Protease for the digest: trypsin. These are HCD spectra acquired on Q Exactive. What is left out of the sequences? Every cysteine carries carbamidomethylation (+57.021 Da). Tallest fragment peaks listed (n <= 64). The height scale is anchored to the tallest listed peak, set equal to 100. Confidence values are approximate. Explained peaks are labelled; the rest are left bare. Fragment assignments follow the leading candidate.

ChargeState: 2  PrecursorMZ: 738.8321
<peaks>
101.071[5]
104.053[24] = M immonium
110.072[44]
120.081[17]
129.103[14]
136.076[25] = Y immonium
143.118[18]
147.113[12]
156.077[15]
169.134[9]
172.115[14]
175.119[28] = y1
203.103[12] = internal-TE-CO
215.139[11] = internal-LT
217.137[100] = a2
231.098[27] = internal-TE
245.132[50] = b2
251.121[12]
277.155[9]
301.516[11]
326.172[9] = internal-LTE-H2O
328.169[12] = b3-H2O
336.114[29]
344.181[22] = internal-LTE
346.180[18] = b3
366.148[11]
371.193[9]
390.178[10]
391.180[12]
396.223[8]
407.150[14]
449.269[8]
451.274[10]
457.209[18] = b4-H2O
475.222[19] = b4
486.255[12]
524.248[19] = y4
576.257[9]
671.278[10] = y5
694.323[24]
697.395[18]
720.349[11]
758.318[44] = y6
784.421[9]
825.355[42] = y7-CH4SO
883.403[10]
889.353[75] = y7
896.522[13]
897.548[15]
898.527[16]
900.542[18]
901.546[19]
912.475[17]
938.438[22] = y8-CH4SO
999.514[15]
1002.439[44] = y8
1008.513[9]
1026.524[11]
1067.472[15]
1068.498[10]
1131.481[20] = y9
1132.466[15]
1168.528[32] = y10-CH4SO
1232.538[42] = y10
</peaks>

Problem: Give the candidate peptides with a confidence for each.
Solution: MLTEIMSM[Oxidation]GYER
Estimated probability: 0.99
Other contenders: nothing close

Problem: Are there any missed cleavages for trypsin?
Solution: Count: 0.